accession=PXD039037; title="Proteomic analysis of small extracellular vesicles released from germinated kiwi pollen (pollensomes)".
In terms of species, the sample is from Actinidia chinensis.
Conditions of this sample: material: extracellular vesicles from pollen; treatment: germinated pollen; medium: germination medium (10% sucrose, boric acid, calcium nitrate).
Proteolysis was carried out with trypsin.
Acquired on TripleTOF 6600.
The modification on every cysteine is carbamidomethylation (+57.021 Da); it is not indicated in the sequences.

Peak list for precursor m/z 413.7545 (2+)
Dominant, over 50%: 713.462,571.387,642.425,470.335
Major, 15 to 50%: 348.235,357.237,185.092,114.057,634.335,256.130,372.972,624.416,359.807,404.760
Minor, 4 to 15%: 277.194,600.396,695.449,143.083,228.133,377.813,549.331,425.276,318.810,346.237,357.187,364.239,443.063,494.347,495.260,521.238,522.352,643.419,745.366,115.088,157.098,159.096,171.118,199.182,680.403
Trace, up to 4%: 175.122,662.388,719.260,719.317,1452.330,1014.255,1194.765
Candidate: (ac)-AAATPLLK (confidence 0.99)
Formula: C38H67N9O11
Calculated mass: 825.4960 Da
Error: -1.9 ppm
Share of listed intensity explained: 75%
Backbone bonds with an ion: 5 of 7
Measured neutral mass: 825.494 Da
Fragment assignments: 114.057 [b1]; 115.088 [AA-CO internal]; 143.083 [AA internal]; 157.098 [a2]; 185.092 [b2]; 228.133 [a3]; 256.130 [b3]; 277.194 [y5-H2O 2+]; 348.235 [y7-H2O 2+]; 357.237 [y7 2+]; 404.760 [p-H2O 2+]; 425.276 [TPLL internal]; 470.335 [y4]; 571.387 [y5]; 624.416 [y6-H2O]; 642.425 [y6]; 662.388 [b7-H2O]; 680.403 [b7]; 695.449 [y7-H2O]; 713.462 [y7]